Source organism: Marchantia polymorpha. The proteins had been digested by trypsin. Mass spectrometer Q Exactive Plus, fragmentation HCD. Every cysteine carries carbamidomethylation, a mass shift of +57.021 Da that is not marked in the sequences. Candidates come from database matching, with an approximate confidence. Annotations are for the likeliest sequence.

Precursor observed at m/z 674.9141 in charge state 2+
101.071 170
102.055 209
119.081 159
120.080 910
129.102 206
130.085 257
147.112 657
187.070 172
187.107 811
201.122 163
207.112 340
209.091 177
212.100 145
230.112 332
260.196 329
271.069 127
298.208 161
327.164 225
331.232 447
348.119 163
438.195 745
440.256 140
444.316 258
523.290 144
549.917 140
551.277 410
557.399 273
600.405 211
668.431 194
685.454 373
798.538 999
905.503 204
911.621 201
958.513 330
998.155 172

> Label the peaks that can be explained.
| m/z | ion |
|---|---|
| 147.112 | y1 +K |
| 260.196 | y2 +L |
| 331.232 | y3 +A |
| 444.316 | y4 +L |
| 557.399 | y5 +L |
| 685.454 | y6 +Q |
| 798.538 | y7 +L |
| 911.621 | y8 +L |
| 209.091 | b2 +(-17.03)-QP |
| 438.195 | b4 +TQ |
| 551.277 | b5 +L |
| 905.503 | b8 +LQL |
| 129.102 | y1-18 |
| 130.085 | y1-17 |
| 668.431 | y6-17 |
| 212.100 | int TQ-18 |
| 230.112 | int TQ |
| 298.208 | int LLA |
| 327.164 | int PTQ |
| 101.071 | immonium Q |

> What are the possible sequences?
(-17.03)-QPTQLLQLLALK (0.99)

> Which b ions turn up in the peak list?
b2, b4, b5 and b8.

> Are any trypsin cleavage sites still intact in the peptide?
Count: 0.